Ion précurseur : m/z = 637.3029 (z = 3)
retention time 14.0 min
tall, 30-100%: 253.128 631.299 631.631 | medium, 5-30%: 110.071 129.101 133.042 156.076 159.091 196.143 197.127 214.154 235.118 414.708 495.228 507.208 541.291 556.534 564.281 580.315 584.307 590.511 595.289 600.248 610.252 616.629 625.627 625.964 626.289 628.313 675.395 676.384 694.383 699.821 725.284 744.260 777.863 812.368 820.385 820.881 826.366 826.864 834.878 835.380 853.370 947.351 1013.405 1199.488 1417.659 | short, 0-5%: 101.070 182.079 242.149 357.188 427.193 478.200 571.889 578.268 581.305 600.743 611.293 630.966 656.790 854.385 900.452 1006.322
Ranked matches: {"QINNKIWC(cam)KDDQNPH": "high, 99%"}
Mods: carbamidomethylation on C8; Precursor mass error: -1.7 ppm; Share of listed intensity explained: 71%; Backbone bonds with an ion: 11 of 14; Species: Bos taurus; Precursor neutral mass: 1908.887 Da; Termini: one end was not made by the enzyme; Stretches of unproven order: Q1-I2, N4-K5, Q12-N13
Labelled peaks:
156.076 → y1
253.128 → y2
495.228 → y4
610.252 → y5
725.284 → y6
853.370 → y7
427.193 → y7^2+
1013.405 → y8
507.208 → y8^2+
1199.488 → y9
600.248 → y9^2+
656.790 → y10^2+
777.863 → y12^2+
834.878 → y13^2+
242.149 → b2
235.118 → y2-18
478.200 → y4-17
826.366 → y13-17^2+
580.315 → b5-18
581.305 → b5-17
694.383 → b6-17
584.307 → b9-18^2+
699.821 → b11-17^2+
820.385 → b13-18^2+
820.881 → b13-17^2+
101.070 → a1
214.154 → a2
631.299 → p-18^3+
631.631 → p-17^3+
357.188 → int. NNK
110.071 → immonium H
133.042 → immonium C(cam)
159.091 → immonium W
826.864 → y13-17^2+ isotope
835.380 → y13^2+ isotope

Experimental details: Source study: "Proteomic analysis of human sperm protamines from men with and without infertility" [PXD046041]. Sample origin: Homo sapiens. The sample: material: sperm; extract: acid-extracted protamines, gel bands of protamine 1 and 2. The proteins were cleaved with chymotrypsin. Acquisition was done on Orbitrap Fusion Lumos.